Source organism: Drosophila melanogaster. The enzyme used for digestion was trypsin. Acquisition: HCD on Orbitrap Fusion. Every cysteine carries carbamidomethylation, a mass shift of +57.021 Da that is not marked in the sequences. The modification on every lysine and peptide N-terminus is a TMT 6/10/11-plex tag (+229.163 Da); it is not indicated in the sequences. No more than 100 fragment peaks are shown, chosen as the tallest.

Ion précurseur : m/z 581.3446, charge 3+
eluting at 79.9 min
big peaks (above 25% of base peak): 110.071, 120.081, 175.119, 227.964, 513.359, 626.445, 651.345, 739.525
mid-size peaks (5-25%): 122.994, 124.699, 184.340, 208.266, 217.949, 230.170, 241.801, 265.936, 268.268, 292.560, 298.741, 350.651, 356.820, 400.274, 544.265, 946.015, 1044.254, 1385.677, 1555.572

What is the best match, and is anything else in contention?
  GLLLLNTHLDTFR (prob. 0.99)

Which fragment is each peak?
m/z 110.071: imm. H
m/z 513.359: b3
m/z 626.445: b4
m/z 175.119: y1
m/z 120.081: imm. F
m/z 651.345: y5
m/z 739.525: b5
m/z 400.274: b2
m/z 230.170: intact tag